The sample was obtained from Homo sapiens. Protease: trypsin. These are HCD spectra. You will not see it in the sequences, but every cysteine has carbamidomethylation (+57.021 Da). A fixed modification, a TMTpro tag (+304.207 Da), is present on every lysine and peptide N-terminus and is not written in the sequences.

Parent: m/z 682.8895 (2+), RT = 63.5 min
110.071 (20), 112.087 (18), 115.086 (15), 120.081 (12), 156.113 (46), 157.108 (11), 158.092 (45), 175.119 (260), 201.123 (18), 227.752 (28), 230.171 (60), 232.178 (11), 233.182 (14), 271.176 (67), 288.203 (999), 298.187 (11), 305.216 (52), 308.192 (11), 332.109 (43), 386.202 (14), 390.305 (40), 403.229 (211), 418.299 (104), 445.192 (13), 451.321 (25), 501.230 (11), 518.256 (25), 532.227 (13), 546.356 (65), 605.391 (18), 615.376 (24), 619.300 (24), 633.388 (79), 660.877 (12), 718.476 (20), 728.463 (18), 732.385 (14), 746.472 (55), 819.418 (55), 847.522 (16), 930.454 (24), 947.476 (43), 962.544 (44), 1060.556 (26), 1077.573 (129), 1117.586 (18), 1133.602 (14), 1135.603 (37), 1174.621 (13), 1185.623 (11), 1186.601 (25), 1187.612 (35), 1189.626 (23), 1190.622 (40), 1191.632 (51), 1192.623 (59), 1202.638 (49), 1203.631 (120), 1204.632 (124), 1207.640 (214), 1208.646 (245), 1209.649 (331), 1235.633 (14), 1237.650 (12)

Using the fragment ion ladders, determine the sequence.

The precursor's neutral mass is 1363.764 Da, given m/z 682.8895 and charge 2+.

y series, read from the C-terminus, beginning at water plus a proton (19.018):
y1 175.119: +156.101 = R
y2 288.203: +113.084 = L/I
y3 403.229: +115.026 = D
y4 518.256: +115.027 = D
y5 619.300: +101.044 = T
y6 732.385: +113.085 = L/I
y7 819.418: +87.033 = S
y8 947.476: +128.058 = Q
From the last y ion to the whole peptide (MH+): 417.30 = L/I with the terminal +304.21

b ions, from the N-terminus, starting at a proton (1.007):
b1 418.299: +417.292 = L/I with the terminal +304.21
b2 546.356: +128.057 = Q
b3 633.388: +87.032 = S
b4 746.472: +113.084 = L/I
b5 847.522: +101.050 = T
b6 962.544: +115.022 = D
b7 1077.573: +115.029 = D
From the last b ion to the whole peptide (MH+ - H2O): 269.19 = perhaps L/I + R (order unknown)

The assignment is LQSLTDDLR, and calculation gives its mass as 1363.763 Da. The masses do not tell L from I, so that choice is not read from the ladders.

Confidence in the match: 99%
What each peak is: [(112.087, "imm R-17"), (157.108, "y1-18"), (158.092, "y1-17"), (175.119, "y1"), (201.123, "internal-SL"), (271.176, "y2-17"), (288.203, "y2"), (305.216, "tag ion"), (332.109, "internal-TDD"), (386.202, "y3-17"), (390.305, "a1"), (403.229, "y3"), (418.299, "b1"), (445.192, "internal-LTDD"), (501.230, "y4-17"), (518.256, "y4"), (546.356, "b2"), (605.391, "a3"), (615.376, "b3-18"), (619.300, "y5"), (633.388, "b3"), (718.476, "a4"), (728.463, "b4-18"), (732.385, "y6"), (746.472, "b4"), (819.418, "y7"), (847.522, "b5"), (930.454, "y8-17"), (947.476, "y8"), (962.544, "b6"), (1077.573, "b7")]